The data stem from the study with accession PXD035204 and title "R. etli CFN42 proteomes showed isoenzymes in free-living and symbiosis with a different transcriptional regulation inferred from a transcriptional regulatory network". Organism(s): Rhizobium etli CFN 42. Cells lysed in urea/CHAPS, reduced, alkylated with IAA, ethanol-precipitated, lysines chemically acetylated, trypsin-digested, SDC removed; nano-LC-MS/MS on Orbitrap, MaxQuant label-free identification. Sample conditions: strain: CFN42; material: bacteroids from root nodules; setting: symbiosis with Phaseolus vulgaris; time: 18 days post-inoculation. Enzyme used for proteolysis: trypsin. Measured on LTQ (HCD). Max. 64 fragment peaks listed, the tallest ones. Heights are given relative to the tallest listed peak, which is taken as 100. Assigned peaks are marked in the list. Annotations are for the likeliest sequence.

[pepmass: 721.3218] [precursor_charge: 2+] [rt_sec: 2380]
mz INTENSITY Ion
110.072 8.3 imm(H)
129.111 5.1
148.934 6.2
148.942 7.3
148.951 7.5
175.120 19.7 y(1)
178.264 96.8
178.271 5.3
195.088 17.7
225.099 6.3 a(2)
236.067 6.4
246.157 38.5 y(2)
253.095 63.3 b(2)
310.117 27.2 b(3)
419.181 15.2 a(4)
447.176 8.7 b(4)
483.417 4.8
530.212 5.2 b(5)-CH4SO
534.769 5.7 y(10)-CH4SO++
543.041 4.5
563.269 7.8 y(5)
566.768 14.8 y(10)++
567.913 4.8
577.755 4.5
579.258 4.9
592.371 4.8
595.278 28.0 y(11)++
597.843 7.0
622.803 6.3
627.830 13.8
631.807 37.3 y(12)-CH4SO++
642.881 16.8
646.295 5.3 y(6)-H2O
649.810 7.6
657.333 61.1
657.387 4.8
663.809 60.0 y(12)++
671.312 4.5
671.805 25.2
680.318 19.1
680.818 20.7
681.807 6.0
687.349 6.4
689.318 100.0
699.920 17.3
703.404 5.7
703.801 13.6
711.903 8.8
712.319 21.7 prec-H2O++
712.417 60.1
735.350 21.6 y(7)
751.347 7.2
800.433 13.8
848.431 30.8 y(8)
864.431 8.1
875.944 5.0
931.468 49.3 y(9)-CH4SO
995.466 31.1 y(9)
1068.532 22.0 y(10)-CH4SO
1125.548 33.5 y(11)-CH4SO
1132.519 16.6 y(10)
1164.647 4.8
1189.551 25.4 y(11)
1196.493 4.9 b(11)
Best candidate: DHGHM[Oxidation]LATGMEAR - likely, 70% or DHGHMLATGM[Oxidation]EAR - long shot, 25%
These differ only in where the modification sits.
Protein match: Pyruvate dehydrogenase E1 component subunit alpha (pdhA1, Q2K8W7)
Residues: 95-107
Protein's organism: Rhizobium etli
Precursor neutral mass: 1440.629 Da